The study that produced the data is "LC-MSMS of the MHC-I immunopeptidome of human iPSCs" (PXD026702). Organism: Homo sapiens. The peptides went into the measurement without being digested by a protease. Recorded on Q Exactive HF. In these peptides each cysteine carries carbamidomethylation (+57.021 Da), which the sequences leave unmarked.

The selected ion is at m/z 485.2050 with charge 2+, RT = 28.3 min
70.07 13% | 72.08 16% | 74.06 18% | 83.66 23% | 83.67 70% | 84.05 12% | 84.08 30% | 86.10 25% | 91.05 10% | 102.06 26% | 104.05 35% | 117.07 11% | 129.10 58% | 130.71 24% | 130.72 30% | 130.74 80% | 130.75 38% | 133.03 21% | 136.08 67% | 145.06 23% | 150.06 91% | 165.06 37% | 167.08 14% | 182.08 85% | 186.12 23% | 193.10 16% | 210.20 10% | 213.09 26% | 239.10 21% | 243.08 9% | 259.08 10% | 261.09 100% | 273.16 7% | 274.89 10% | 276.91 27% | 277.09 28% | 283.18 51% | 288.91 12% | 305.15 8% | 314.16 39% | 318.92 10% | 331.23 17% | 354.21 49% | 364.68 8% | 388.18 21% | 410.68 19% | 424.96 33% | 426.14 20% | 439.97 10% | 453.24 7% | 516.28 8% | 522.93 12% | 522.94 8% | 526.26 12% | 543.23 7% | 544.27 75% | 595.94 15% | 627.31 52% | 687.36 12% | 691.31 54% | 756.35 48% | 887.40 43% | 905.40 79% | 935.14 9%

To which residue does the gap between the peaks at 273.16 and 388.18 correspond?
For a gap of 115.02, the match is aspartate (D), with residue mass 115.03.

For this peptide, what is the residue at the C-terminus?
It is methionine (M).

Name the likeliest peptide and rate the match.
SGKDGVM(+15.99)EM - confident

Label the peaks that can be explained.
72.08 → immonium V
84.05 → immonium E-H2O
84.08 → immonium K-NH3
102.06 → immonium E
104.05 → immonium M
117.07 → a2+
145.06 → b2+
150.06 → y1+
261.09 → y2-H2O+
273.16 → b3+
388.18 → b4+
410.68 → b8++
426.14 → y3+
516.28 → a6+
526.26 → b6-H2O+
544.27 → b6+
627.31 → b7-CH4SO+
691.31 → b7+
756.35 → b8-CH4SO+

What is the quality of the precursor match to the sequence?
Theoretical m/z = 485.2044, thus error = +1.2 ppm.

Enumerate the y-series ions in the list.
y1 and y3.

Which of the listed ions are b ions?
b2, b3, b4, b6, b7 and b8.

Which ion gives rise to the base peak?
The peak at m/z 261.09 belongs to y2-H2O+, i.e. the last 2 residues (EM), charge 1+ after loss of water.